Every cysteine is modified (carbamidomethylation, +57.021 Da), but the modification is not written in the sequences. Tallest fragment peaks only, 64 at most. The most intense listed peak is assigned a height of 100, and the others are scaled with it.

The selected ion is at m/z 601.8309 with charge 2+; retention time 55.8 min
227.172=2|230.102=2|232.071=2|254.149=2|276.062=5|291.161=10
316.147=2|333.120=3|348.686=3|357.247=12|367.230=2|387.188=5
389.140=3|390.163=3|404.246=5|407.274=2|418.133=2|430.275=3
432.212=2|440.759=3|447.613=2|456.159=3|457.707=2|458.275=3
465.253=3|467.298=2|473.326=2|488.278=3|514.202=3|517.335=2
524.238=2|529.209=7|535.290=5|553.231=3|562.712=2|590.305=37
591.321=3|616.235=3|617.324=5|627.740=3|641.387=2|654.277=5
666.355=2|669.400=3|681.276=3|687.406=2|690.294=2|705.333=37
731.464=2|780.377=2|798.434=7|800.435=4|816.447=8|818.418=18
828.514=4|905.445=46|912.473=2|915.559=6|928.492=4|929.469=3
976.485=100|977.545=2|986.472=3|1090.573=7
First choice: LIASLDCAALR
P(correct): 70%
Could also be: LLASLDCAALR (25%)
Mass alone cannot separate the I and L versions.
Ion assignments (top candidate): 227.172 is b2, 276.062 is internal DC, 316.147 is internal SLD, 367.230 is b4-18, 387.188 is internal ASLD, 418.133 is internal DCAA, 430.275 is y4, 590.305 is y5, 705.333 is y6, 818.418 is y7, 905.445 is y8, 976.485 is y9

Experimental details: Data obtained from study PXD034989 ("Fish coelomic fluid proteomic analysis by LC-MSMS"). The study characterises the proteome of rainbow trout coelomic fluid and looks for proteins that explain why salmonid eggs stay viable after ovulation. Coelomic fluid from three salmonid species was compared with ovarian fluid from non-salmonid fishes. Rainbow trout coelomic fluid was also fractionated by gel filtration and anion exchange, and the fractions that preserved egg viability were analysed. Digested with trypsin. Data were collected on timsTOF Pro.